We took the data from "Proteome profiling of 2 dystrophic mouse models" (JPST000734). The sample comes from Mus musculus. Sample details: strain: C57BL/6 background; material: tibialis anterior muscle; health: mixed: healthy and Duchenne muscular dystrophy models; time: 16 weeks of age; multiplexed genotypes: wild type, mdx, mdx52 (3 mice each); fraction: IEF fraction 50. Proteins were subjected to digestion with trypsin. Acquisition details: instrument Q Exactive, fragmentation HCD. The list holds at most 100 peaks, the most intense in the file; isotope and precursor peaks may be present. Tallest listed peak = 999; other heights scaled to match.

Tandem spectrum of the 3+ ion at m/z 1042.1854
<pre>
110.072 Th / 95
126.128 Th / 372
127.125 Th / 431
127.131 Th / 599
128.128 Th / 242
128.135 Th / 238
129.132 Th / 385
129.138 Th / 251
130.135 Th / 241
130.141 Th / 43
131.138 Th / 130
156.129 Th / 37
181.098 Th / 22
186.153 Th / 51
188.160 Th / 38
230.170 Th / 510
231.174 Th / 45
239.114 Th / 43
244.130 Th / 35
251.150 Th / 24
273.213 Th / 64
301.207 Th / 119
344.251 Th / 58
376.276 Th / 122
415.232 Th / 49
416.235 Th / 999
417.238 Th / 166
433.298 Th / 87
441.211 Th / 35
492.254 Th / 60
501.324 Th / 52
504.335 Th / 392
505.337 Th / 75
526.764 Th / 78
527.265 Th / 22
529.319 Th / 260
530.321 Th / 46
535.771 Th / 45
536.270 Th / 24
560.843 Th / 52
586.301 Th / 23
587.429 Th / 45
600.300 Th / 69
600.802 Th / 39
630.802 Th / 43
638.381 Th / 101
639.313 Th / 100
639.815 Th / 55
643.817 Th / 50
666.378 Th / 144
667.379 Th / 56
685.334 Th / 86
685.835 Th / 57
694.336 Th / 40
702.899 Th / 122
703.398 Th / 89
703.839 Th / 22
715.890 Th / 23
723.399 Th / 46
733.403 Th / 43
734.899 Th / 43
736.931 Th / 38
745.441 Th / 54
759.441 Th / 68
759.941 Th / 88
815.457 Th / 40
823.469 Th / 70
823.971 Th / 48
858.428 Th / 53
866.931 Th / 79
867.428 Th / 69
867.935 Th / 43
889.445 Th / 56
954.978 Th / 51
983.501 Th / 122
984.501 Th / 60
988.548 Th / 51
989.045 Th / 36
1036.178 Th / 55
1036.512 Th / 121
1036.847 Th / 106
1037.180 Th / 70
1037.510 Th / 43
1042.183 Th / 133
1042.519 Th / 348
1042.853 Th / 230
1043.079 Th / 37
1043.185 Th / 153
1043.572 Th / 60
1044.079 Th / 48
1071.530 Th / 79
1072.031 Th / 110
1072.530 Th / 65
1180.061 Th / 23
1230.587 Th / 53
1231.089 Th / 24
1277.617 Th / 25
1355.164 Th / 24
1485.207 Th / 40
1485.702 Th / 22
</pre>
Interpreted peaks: 110.072 = imm. H, 126.128 = reporter, 127.125 = reporter, 127.131 = reporter, 128.128 = reporter, 128.135 = reporter, 129.132 = reporter, 129.138 = reporter, 130.135 = reporter, 130.141 = reporter, 131.138 = reporter, 230.170 = tag ion, 231.174 = tag ion M+1, 239.114 = HT internal, 251.150 = IH internal, 273.213 = a1+, 301.207 = b1+, 376.276 = y1+, 416.235 = b2+, 417.238 = b2+ M+1, 433.298 = y2+, 492.254 = b7++, 501.324 = a3+, 504.335 = y3+, 505.337 = y3+ M+1, 526.764 = b8-H2O++, 527.265 = b8-H2O++ M+1, 529.319 = b3+, 530.321 = b3+ M+1, 535.771 = b8++, 536.270 = b8++ M+1, 600.300 = b9-H2O++, 600.802 = b9-H2O++ M+1, 630.802 = y9-NH3++, 638.381 = a4+, 639.313 = y9++, 639.815 = y9++ M+1, 643.817 = b10-H2O++, 666.378 = b4+, 667.379 = b4+ M+1, 694.336 = b11-H2O++, 703.839 = y10++, 733.403 = y5+, 983.501 = b7+, 984.501 = b7+ M+1, 1036.178 = p-H2O+++, 1036.512 = p-NH3+++, 1036.847 = p-NH3+++ M+1, 1037.180 = p-NH3+++ M+2, 1037.510 = p-NH3+++ M+3, 1042.183 = p+++, 1042.519 = p+++ M+1, 1042.853 = p+++ M+2, 1043.185 = p+++ M+3, 1071.530 = y17++, 1072.031 = y17++ M+1, 1072.530 = y17++ M+2, 1277.617 = y9+, 1355.164 = y22++
Peptide candidates:
- [TMT6plex]-ADIHTTDSFSTLTVENC[Carbamidomethyl]NRNDAGK[TMT6plex] [0.99]
Molecular formula: C124[13C]8H212N36[15N]2O47S
Calculated monoisotopic mass: 3123.5297 Da
Precursor error: +1.5 ppm
Share of listed intensity explained: 81%
Bonds covered: 12 of 23
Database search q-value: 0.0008
Protein match: Titin (Ttn, A2ASS6)
Position in protein: 30191-30214
Organism: Mus musculus
Measured neutral mass: 3123.534 Da
Residues whose order the peaks leave open: T5-D7, F9-V14, N16-R19, N20-D21